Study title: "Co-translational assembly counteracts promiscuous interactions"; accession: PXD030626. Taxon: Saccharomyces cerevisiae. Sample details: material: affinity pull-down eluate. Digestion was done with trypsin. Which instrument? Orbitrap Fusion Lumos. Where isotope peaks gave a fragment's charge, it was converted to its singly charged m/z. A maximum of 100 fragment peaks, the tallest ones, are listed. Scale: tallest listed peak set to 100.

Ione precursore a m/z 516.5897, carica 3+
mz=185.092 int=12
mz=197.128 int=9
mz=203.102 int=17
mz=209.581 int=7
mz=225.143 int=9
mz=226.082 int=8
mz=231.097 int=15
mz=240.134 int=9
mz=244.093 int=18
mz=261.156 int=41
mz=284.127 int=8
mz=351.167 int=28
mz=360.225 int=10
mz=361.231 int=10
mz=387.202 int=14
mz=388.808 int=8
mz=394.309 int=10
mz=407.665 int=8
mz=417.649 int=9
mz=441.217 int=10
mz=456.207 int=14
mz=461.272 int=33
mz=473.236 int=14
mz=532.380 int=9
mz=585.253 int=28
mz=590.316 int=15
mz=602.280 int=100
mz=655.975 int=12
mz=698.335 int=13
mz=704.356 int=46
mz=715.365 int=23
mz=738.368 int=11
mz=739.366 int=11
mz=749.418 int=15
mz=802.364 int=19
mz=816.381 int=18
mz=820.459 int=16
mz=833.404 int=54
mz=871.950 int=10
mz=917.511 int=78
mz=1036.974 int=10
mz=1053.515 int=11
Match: KTENEIENETVNK (99%)
Calculated mass: 1546.7475 Da; Error: -0.1 ppm; Matched intensity: 57%; Cleavages seen: 8 of 12; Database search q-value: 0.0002; From protein: Conserved oligomeric Golgi complex subunit 8 (COG8, Q04632); Protein positions: 432-444; Precursor neutral mass: 1546.747 Da; Residues whose order the peaks leave open: K1-N4, N12-K13
Ion assignments:
- int(TE-CO), 203.102
- int(EN-H2O), 226.082
- int(TE), 231.097
- int(EN), 244.093
- y2, 261.156
- y3, 360.225
- b4-NH3, 456.207
- y4, 461.272
- b4, 473.236
- b5-NH3, 585.253
- y5, 590.316
- b5, 602.280
- b6-NH3, 698.335
- y6, 704.356
- b6, 715.365
- y7-NH3, 816.381
- y7, 833.404